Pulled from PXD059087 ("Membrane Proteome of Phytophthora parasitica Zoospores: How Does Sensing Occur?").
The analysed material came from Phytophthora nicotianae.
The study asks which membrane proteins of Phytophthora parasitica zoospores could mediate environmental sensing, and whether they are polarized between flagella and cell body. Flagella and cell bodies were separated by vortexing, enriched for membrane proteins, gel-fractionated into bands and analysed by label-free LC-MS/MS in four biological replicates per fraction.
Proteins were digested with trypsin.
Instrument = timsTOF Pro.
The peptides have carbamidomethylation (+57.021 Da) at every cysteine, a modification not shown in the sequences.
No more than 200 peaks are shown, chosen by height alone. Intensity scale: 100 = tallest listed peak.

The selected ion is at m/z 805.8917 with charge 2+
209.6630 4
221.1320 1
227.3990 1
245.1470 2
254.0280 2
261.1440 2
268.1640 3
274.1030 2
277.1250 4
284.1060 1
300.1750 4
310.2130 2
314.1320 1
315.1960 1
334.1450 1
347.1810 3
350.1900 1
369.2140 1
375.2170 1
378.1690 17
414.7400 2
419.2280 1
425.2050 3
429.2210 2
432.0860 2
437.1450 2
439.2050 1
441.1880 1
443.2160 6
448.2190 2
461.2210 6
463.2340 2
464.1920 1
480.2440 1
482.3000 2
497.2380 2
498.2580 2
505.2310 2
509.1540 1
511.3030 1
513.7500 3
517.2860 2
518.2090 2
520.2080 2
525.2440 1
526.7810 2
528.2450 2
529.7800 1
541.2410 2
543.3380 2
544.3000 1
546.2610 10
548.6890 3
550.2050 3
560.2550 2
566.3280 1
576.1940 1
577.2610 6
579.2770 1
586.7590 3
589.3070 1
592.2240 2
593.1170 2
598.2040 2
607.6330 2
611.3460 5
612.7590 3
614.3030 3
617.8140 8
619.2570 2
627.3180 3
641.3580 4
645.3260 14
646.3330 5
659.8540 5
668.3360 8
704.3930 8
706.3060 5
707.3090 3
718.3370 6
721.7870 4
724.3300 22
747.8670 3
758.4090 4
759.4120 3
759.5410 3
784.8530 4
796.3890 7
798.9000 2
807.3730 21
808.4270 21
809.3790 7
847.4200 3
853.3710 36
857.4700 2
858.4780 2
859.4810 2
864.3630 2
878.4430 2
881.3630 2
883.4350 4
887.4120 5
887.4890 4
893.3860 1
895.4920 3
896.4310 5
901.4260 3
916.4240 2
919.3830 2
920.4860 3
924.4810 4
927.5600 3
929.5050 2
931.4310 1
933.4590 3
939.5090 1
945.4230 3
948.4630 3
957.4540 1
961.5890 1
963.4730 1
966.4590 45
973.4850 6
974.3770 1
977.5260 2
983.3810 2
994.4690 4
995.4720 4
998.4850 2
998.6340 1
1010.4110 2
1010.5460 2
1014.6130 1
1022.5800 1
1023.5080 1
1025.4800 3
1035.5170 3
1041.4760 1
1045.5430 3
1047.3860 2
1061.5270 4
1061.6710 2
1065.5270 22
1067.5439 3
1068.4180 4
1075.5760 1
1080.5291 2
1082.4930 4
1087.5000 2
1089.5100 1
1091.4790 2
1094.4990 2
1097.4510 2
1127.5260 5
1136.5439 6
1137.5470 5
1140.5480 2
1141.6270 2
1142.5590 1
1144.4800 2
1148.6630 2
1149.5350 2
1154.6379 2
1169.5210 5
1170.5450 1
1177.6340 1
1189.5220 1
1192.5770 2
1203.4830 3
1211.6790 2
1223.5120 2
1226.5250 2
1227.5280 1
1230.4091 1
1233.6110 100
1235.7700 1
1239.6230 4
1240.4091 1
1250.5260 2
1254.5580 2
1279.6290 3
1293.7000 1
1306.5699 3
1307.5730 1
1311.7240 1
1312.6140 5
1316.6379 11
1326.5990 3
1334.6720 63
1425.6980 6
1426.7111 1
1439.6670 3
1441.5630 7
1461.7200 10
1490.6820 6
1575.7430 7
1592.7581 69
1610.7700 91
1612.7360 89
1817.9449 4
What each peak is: 1233.6110 = y11, 1610.7700 = p, 1334.6720 = y12, 966.4590 = y8, 853.3710 = y7, 724.3300 = y6, 1065.5270 = y9, 378.1690 = b3, 645.3260 = b6, 1316.6379 = y12-H2O, 546.2610 = b5, 1136.5439 = y10, 577.2610 = y5, 706.3060 = y6-H2O, 646.3330 = b6 isotope, 1137.5470 = y10 isotope, 277.1250 = b2, 758.4090 = b7, 759.4120 = b7 isotope, 707.3090 = y6-H2O isotope, 627.3180 = b6-H2O, 948.4630 = y8-H2O, 448.2190 = y4, 528.2450 = b5-H2O, 274.1030 = DGT internal, 369.2140 = TPAV internal
Best match: FETPAVLEFEDGTR
Certainty: confident, 99%
PTMs: none; Chemical formula: C72H107N17O25; Mass error: +4.0 ppm; Share of listed intensity explained: 43%; Bonds covered: 9 of 13; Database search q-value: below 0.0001; Observed mass: 1609.769 Da; Residues whose order the peaks leave open: F1-E2, D11-R14